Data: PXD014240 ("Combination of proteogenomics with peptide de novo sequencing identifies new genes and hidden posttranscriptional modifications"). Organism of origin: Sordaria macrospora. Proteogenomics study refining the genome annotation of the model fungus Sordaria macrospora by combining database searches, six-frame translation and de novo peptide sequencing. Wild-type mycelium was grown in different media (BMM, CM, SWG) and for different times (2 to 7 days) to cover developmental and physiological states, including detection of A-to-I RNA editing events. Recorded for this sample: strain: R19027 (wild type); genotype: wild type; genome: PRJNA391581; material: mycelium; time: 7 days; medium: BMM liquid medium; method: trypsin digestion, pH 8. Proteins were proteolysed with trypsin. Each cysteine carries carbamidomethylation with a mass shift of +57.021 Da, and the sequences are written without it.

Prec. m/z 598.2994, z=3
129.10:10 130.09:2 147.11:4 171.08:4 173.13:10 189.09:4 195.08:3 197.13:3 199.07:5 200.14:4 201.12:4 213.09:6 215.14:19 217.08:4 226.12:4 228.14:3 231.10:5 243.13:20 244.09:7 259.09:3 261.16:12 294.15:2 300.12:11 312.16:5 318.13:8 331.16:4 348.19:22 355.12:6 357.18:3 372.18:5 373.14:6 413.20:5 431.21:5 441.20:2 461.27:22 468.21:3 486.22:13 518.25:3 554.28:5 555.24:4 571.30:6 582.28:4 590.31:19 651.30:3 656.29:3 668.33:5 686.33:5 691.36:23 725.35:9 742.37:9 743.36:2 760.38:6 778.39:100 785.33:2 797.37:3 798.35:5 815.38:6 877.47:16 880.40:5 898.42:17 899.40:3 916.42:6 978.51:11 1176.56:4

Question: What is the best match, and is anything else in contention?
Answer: {"LEENLSETVSTELSNK": "99%"}

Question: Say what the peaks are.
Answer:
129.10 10 y1-H2O
130.09 2 y1-NH3
147.11 4 y1
171.08 4 ST-H2O internal
173.13 10 LS-CO internal
189.09 4 ST internal
195.08 3 n/a
197.13 3 n/a
199.07 5 SE-H2O internal
200.14 4 NL-CO internal
201.12 4 LS internal
213.09 6 ET-H2O internal
215.14 19 a2
217.08 4 SE internal
226.12 4 n/a
228.14 3 NL internal
231.10 5 ET internal
243.13 20 b2
244.09 7 EN internal
259.09 3 EE internal
261.16 12 y2
294.15 2 n/a
300.12 11 SET-H2O internal
312.16 5 n/a
318.13 8 SET internal
331.16 4 y3-NH3
348.19 22 y3
355.12 6 EEN-H2O internal
357.18 3 ENL internal
372.18 5 b3
373.14 6 EEN internal
413.20 5 n/a
431.21 5 LSET internal
441.20 2 n/a
461.27 22 y4
468.21 3 b4-H2O
486.22 13 b4
518.25 3 n/a
554.28 5 y10++
555.24 4 n/a
571.30 6 n/a
582.28 4 b5-NH3
590.31 19 y5
651.30 3 n/a
656.29 3 n/a
668.33 5 b6-H2O
686.33 5 b6
691.36 23 y6
725.35 9 n/a
742.37 9 n/a
743.36 2 n/a
760.38 6 y7-H2O
778.39 100 y7
785.33 2 n/a
797.37 3 b7-H2O
798.35 5 b7-NH3
815.38 6 b7
877.47 16 y8
880.40 5 n/a
898.42 17 b8-H2O
899.40 3 b8-NH3
916.42 6 b8
978.51 11 y9
1176.56 4 y11-H2O

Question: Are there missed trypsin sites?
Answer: Missed sites: 0.